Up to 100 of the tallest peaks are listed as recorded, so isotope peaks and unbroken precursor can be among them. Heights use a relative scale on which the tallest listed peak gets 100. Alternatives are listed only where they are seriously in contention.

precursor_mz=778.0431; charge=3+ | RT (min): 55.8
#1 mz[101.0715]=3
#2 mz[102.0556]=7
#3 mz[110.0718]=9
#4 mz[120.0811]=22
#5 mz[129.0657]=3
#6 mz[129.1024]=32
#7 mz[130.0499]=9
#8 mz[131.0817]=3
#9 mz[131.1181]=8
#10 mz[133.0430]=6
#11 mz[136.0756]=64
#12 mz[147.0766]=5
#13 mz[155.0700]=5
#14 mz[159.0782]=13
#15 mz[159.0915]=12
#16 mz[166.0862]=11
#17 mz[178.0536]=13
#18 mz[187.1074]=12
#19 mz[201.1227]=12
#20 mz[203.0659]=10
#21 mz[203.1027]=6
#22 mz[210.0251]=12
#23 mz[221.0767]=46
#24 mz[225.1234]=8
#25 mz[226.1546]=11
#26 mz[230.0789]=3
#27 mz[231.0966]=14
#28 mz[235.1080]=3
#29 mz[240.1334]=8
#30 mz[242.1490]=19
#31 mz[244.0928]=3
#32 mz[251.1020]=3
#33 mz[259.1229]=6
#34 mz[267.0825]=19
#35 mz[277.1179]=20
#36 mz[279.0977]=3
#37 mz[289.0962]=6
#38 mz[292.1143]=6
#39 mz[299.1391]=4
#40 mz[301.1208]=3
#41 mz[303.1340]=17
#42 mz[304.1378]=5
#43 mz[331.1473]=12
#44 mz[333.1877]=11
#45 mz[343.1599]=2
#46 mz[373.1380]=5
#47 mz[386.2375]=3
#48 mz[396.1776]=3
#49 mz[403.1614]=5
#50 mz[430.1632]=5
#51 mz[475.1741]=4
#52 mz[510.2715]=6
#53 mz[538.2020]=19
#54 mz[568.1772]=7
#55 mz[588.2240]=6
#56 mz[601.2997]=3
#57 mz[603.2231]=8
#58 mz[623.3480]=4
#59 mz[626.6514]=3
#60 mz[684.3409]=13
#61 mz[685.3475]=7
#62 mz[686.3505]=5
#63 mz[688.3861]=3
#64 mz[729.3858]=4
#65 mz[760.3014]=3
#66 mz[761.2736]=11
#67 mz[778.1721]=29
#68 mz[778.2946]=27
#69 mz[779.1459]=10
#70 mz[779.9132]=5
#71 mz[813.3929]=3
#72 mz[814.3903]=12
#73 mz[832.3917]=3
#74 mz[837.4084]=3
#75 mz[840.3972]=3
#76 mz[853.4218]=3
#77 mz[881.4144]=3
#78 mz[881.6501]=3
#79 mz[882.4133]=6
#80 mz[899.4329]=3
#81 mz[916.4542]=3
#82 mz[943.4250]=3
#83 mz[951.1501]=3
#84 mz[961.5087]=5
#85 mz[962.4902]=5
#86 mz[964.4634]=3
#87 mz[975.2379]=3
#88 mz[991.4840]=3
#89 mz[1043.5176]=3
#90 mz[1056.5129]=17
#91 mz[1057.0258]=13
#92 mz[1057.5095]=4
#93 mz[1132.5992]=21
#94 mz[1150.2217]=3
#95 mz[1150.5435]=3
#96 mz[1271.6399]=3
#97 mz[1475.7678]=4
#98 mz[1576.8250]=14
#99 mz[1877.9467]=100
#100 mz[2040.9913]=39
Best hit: KEKHYYIGIIETTWDYASD (confidence 0.99)
Monoisotopic mass: 2331.1059 Da; Precursor error: +0.7 ppm; Explained intensity: 42%; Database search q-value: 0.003; From protein: Ceruloplasmin (CP, P00450); Observed mass: 2331.107 Da; Stretches of unproven order: K1-K3, H4-I7, E11-T12, W14-D15, S18-D19
Fragment annotation: 1877.9467 [b15], 136.0756 [imm. Y], 221.0767 [y2], 2040.9913 [b16], 1132.5992 [b9], 1056.5129 [b17++], 231.0966 [int ET], 1576.8250 [b13], 159.0915 [imm. W], 203.0659 [y2-H2O], 110.0718 [imm. H], 240.1334 [b2-H2O], 102.0556 [imm. E], 203.1027 [int TT], 510.2715 [b8++], 292.1143 [y3], 779.9132 [b13-H2O++], 403.1614 [int TWD], 962.4902 [b7], 623.3480 [b10++], 1475.7678 [b12], 729.3858 [b12-H2O++], 279.0977 [int DY], 251.1020 [int DY-CO], 386.2375 [b3], 235.1080 [int YA], 832.3917 [b6-NH3]

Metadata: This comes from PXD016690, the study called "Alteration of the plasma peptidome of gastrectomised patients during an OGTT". The origin of the sample is Homo sapiens. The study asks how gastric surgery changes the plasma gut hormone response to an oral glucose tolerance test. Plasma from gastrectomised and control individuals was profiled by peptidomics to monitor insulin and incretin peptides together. Experimental condition: material: blood plasma; extract: acetonitrile precipitation and HLB solid-phase extraction (peptides). Protease: none. Tandem mass spectra were obtained on Q Exactive.